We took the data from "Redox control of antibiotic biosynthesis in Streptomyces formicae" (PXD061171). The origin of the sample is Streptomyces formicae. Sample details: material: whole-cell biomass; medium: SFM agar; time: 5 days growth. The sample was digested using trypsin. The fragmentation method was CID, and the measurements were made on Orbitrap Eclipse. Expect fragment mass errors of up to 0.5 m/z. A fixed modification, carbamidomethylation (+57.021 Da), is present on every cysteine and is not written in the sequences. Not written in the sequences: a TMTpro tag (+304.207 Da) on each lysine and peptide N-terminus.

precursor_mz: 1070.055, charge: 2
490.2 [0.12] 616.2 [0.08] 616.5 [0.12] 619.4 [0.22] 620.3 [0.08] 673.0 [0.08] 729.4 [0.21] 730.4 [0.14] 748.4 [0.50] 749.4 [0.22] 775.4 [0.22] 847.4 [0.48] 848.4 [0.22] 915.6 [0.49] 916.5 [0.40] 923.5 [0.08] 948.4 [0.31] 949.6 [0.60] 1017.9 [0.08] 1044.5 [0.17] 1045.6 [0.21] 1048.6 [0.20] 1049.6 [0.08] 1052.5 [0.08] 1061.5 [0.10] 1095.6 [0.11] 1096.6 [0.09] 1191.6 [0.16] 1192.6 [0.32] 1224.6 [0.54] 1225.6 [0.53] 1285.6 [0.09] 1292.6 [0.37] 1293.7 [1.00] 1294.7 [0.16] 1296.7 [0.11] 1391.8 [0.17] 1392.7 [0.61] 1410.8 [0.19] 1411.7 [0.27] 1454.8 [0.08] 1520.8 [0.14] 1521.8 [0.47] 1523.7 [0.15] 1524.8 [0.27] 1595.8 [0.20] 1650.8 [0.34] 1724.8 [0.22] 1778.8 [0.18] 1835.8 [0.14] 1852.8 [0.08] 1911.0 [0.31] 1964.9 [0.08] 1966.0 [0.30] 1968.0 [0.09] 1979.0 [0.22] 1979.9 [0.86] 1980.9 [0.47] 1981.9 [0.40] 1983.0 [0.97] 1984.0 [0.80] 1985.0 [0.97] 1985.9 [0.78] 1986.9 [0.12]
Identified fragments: [(490.2, "b_2"), (616.5, "y_5"), (619.4, "b_3"), (620.3, "b_3 13C"), (729.4, "y_6"), (748.4, "b_4"), (749.4, "b_4 13C"), (847.4, "b_5"), (848.4, "b_5 13C"), (915.6, "y_7"), (948.4, "b_6"), (1044.5, "y_8"), (1095.6, "b_7"), (1096.6, "b_7 13C"), (1191.6, "y_9"), (1224.6, "b_8"), (1225.6, "b_8 13C"), (1292.6, "y_10"), (1391.8, "y_11"), (1392.7, "b_9-H2O"), (1410.8, "b_9"), (1520.8, "y_12"), (1523.7, "b_10"), (1964.9, "b_14")]
Ranking:
1. GQEEVTFEWLAEQLR 0.99
PTMs: only the fixed ones
Matched intensity: 33%
From protein: Uncharacterized protein (KY5_5412c, A0A291QF52)
Species: Streptomyces formicae
Stretches of unproven order: G1-Q2, A11-L14